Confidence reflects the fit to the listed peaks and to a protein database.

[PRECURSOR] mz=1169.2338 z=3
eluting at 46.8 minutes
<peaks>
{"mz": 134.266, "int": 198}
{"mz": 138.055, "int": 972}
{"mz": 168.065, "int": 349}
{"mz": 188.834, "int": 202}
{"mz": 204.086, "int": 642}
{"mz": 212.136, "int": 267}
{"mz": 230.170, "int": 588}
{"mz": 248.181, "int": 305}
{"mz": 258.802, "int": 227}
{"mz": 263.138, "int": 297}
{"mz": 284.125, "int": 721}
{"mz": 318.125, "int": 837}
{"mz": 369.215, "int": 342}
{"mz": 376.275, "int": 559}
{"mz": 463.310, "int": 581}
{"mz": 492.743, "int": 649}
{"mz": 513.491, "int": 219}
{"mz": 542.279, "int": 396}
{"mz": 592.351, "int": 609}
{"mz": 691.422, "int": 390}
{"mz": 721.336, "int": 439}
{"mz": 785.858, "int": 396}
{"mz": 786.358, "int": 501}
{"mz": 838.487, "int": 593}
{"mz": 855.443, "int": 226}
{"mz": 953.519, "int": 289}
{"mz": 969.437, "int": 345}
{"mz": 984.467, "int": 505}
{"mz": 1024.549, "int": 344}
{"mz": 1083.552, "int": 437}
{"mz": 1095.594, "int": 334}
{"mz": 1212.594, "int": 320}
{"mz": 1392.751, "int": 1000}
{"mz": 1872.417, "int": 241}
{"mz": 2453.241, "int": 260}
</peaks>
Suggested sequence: [TMT6plex]-SH[Carbamidomethyl]C[Carbamidomethyl]IAEVENDEM[Oxidation]PADLPSLAADFVESK[TMT6plex] [45%] or [TMT6plex]-SH[Carbamidomethyl]C[Carbamidomethyl]IAEVENDEMP[Oxidation]ADLPSLAADFVESK[TMT6plex] [20%]
The doubt is over which residue is modified.
Neutral mass: 3504.680 Da
Assigned peaks (best match): 1392.751 y11 | 284.125 internal-PAD | 492.743 b6^2 | 592.351 y3 | 838.487 y5 | 230.170 whole tag | 463.310 y2 | 376.275 y1 | 786.358 b11^2+i | 721.336 b10^2 | 1083.552 b7 | 542.279 b7^2 | 785.858 b11^2 | 691.422 y4 | 1024.549 y7 | 369.215 internal-PSLA | 1095.594 y8 | 1212.594 b8 | 953.519 y6 | 855.443 b5

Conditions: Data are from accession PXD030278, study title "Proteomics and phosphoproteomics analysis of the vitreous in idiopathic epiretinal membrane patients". Species sampled: Homo sapiens. Experimental condition: material: vitreous humor. The peptides result from digestion with trypsin. Setup: Orbitrap Exploris 480, HCD.